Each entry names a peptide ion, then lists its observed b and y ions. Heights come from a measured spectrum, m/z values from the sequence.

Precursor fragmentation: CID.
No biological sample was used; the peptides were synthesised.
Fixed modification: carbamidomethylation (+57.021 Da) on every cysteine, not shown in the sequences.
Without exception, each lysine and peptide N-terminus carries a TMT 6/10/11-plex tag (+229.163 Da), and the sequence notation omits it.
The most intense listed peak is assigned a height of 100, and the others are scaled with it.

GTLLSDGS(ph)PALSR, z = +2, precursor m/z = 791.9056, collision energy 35
262.151 : 4 [y2]
375.235 : 4 [y3]
388.239 : 2 [b2]
446.272 : 2 [y4]
485.206 : 2 [y9(2+)]
501.323 : 6 [b3]
543.325 : 100 [y5]
598.290 : 2 [y11(2+)]
614.407 : 9 [b4]
648.813 : 2 [y12(2+)]
701.440 : 7 [b5]
710.323 : 7 [y6]
767.345 : 22 [y7]
816.466 : 41 [b6]
873.488 : 3 [b7]
882.372 : 2 [y8]
969.404 : 5 [y9]
1040.486 : 3 [b8]
1082.488 : 4 [y10]
1208.576 : 4 [b10]
1321.660 : 8 [b11]
1408.692 : 3 [b12]

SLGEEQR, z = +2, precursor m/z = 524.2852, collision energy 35
175.119 : 15 [y1]
303.178 : 68 [y2]
317.202 : 7 [b1]
366.188 : 1 [y6(2+)]
430.286 : 11 [b2]
432.220 : 29 [y3]
487.308 : 17 [b3]
561.263 : 2 [y4]
616.350 : 57 [b4]
618.284 : 8 [y5]
731.368 : 8 [y6]
745.393 : 100 [b5]
873.452 : 29 [b6]

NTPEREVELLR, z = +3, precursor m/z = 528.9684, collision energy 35
175.119 : 18 [y1]
288.203 : 4 [y2]
315.203 : 1 [y5(2+)]
344.213 : 6 [b1]
401.287 : 28 [y3]
414.232 : 16 [b5(2+)]
445.261 : 24 [b2]
457.775 : 58 [y7(2+)]
478.754 : 11 [b6(2+)]
522.296 : 12 [y8(2+)]
542.314 : 1 [b3]
570.822 : 6 [y9(2+)]
592.809 : 91 [b8(2+)]
621.346 : 8 [y10(2+)]
629.398 : 18 [y5]
649.351 : 100 [b9(2+)]
671.356 : 25 [b4]
705.893 : 70 [b10(2+)]
758.441 : 18 [y6]
1184.611 : 2 [b8]
1297.695 : 2 [b9]

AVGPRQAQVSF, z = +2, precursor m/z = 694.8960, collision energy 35
253.118 : 6 [y2]
301.207 : 21 [b1]
352.187 : 1 [y3]
355.729 : 8 [b5(2+)]
400.276 : 24 [b2]
419.758 : 5 [b6(2+)]
455.277 : 7 [b7(2+)]
457.297 : 14 [b3]
480.245 : 1 [y4]
519.306 : 100 [b8(2+)]
551.282 : 1 [y5]
554.350 : 4 [b4]
568.841 : 86 [b9(2+)]
612.357 : 98 [b10(2+)]
679.341 : 3 [y6]
710.451 : 6 [b5]
835.442 : 1 [y7]
838.510 : 2 [b6]
909.547 : 6 [b7]
932.495 : 12 [y8]
989.516 : 41 [y9]
1037.605 : 19 [b8]
1088.585 : 28 [y10]
1136.674 : 11 [b9]
1223.706 : 2 [b10]

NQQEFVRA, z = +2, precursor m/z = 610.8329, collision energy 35
246.156 : 3 [y2]
344.213 : 15 [b1]
345.224 : 6 [y3]
439.230 : 3 [y7(2+)]
472.272 : 20 [b2]
492.293 : 54 [y4]
566.309 : 100 [b7(2+)]
600.330 : 23 [b3]
621.336 : 6 [y5]
729.373 : 74 [b4]
749.394 : 14 [y6]
876.441 : 36 [b5]
877.453 : 33 [y7]
975.510 : 30 [b6]

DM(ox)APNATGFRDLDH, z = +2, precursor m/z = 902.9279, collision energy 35
345.197 : 12 [b1]
492.233 : 2 [b2]
499.215 : 3 [y4]
563.270 : 4 [b3]
621.797 : 2 [y11(2+)]
653.824 : 2 [b10(2+)]
655.316 : 1 [y5]
657.315 : 1 [y12(2+)]
711.338 : 12 [b11(2+)]
730.833 : 4 [y13(2+)]
767.880 : 4 [b12(2+)]
774.365 : 4 [b5]
802.384 : 37 [y6]
825.393 : 100 [b13(2+)]
845.402 : 3 [b6]
859.406 : 10 [y7]
946.450 : 2 [b7]
960.453 : 2 [y8]
1242.586 : 5 [y11]
1306.641 : 1 [b10]
1313.623 : 2 [y12]
1421.668 : 1 [b11]
1460.659 : 4 [y13]
1649.779 : 5 [b13]

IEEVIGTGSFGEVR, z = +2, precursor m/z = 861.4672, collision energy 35
274.187 : 25 [y2]
343.254 : 25 [b1]
376.190 : 2 [y7(2+)]
403.230 : 2 [y3]
460.251 : 5 [y4]
472.297 : 45 [b2]
601.339 : 94 [b3]
607.320 : 7 [y5]
690.344 : 1 [y13(2+)]
694.352 : 10 [y6]
700.408 : 96 [b4]
751.373 : 28 [y7]
813.492 : 98 [b5]
852.421 : 38 [y8]
870.513 : 18 [b6]
909.442 : 100 [y9]
971.561 : 21 [b7]
1022.527 : 79 [y10]
1028.583 : 10 [b8]
1115.615 : 16 [b9]
1121.595 : 50 [y11]
1250.638 : 49 [y12]
1262.683 : 6 [b10]
1319.704 : 6 [b11]
1379.680 : 71 [y13]
1448.747 : 54 [b12]
1547.815 : 22 [b13]

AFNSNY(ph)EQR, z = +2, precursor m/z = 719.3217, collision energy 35
301.207 : 41 [b1]
303.178 : 63 [y2]
432.220 : 7 [y3]
448.276 : 37 [b2]
495.687 : 2 [y7(2+)]
562.319 : 51 [b3]
569.222 : 2 [y8(2+)]
649.351 : 33 [b4]
675.250 : 20 [y4]
763.394 : 27 [b5]
789.293 : 13 [y5]
876.325 : 37 [y6]
990.368 : 42 [y7]
1006.423 : 29 [b6]
1135.466 : 100 [b7]
1137.436 : 51 [y8]
1263.524 : 47 [b8]

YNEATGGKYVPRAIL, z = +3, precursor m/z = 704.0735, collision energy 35
393.234 : 11 [b1]
472.324 : 4 [y4]
507.276 : 7 [b2]
569.377 : 24 [y5]
594.887 : 6 [y8(2+)]
623.398 : 26 [y9(2+)]
636.319 : 30 [b3]
640.356 : 20 [b8(2+)]
651.908 : 54 [y10(2+)]
668.445 : 9 [y6]
707.356 : 11 [b4]
721.888 : 61 [b9(2+)]
737.951 : 56 [y12(2+)]
771.422 : 100 [b10(2+)]
802.472 : 13 [y13(2+)]
808.404 : 7 [b5]
819.948 : 6 [b11(2+)]
831.509 : 9 [y7]
859.494 : 37 [y14(2+)]
865.425 : 6 [b6]
897.999 : 4 [b12(2+)]
922.447 : 6 [b7]
933.517 : 4 [b13(2+)]
1302.810 : 2 [y10]

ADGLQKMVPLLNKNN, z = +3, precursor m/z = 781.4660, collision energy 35
301.207 : 4 [b1]
302.684 : 2 [y3(2+)]
416.234 : 21 [b2]
473.256 : 5 [b3]
521.316 : 8 [y7(2+)]
536.332 : 14 [b6(2+)]
570.851 : 5 [y8(2+)]
586.340 : 11 [b4]
601.852 : 66 [b7(2+)]
604.362 : 8 [y3]
636.371 : 10 [y9(2+)]
651.386 : 100 [b8(2+)]
699.913 : 39 [b9(2+)]
714.398 : 27 [b5]
718.405 : 18 [y4]
756.455 : 26 [b10(2+)]
812.997 : 11 [b11(2+)]
815.000 : 5 [y10(2+)]
831.489 : 9 [y5]
870.018 : 14 [b12(2+)]
879.029 : 6 [y11(2+)]
935.571 : 5 [y12(2+)]
944.573 : 5 [y6]
964.082 : 19 [y13(2+)]
1021.595 : 6 [y14(2+)]
1041.625 : 43 [y7]
1048.647 : 12 [b13(2+)]
1071.656 : 5 [b6]
1105.669 : 6 [b14(2+)]
1140.694 : 4 [y8]
1202.697 : 5 [b7]
1271.734 : 2 [y9]
1301.765 : 6 [b8]

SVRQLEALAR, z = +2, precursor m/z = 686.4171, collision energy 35
246.156 : 3 [y2]
317.202 : 7 [b1]
359.240 : 19 [y3]
407.261 : 3 [b5(2+)]
416.271 : 10 [b2]
430.277 : 100 [y4]
471.782 : 16 [b6(2+)]
478.785 : 3 [y8(2+)]
507.301 : 23 [b7(2+)]
528.320 : 13 [y9(2+)]
559.320 : 7 [y5]
563.843 : 34 [b8(2+)]
572.372 : 29 [b3]
599.361 : 81 [b9(2+)]
672.404 : 26 [y6]
700.430 : 9 [b4]
800.462 : 23 [y7]
813.514 : 11 [b5]
942.557 : 93 [b6]
956.564 : 4 [y8]
1013.594 : 19 [b7]
1126.678 : 20 [b8]
1197.715 : 71 [b9]